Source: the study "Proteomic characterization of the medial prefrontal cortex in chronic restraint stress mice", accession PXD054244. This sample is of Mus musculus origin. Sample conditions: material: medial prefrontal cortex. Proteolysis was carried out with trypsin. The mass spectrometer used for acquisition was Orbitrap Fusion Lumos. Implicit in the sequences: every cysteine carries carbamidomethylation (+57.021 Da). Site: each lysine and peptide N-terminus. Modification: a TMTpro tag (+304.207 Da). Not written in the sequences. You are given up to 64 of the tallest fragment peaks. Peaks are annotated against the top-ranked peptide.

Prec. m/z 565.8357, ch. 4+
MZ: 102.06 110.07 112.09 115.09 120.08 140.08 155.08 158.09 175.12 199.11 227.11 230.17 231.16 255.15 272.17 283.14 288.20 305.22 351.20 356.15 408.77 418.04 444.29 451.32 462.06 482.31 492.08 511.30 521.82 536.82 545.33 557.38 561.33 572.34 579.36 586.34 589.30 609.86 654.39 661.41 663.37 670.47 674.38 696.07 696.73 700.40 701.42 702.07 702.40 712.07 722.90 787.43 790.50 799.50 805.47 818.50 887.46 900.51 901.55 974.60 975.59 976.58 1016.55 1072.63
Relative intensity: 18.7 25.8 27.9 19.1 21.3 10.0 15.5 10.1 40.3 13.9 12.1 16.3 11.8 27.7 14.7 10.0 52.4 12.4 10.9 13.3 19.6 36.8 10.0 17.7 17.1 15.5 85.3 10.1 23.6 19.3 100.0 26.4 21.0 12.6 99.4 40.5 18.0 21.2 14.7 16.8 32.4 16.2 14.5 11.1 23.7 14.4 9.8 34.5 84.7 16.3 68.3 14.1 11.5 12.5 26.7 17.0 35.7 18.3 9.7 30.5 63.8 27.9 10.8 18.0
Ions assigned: y1 175.12, y2 272.17, y4 482.31, y5 579.36, y10^2+ 545.33, y11^2+ 609.86, y12^2+ 674.38, y13^2+ 722.90, y14^2+ 787.43, y16^2+ 900.51, b1^2+ 231.16, b4^2+ 408.77, b6^2+ 521.82, b7^2+ 586.34, b9^2+ 663.37, b12^3+ 561.33, b16^3+ 696.07, y1-NH3 158.09, y2-NH3 255.15, y7-NH3 805.47, y9-H2O 974.60, y9-NH3 975.59, y10-NH3 1072.63, y10-NH3^2+ 536.82, b2-NH3 557.38, b3-NH3 670.47, b4-NH3 799.50, int PG 155.08, int EP-CO 199.11, int EP 227.11, int EPE 356.15, int PGLSR 511.30, Imm-E 102.06, Imm-R-NH3 112.09, intact tag 305.22
Match: RLLEPEEPGLSRPPLPR
ID confidence: very strong
Competing matches: none in contention
Mods: only the fixed ones
Calculated mass: 2259.3024 Da
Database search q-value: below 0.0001
Source protein: Afadin (Afdn, Q9QZQ1)
Position in protein: 1672-1688
Protein's organism: Mus musculus
Neutral mass: 2259.314 Da
Order not fixed by the main ion series: P8-G9, L10-R12, P14-L15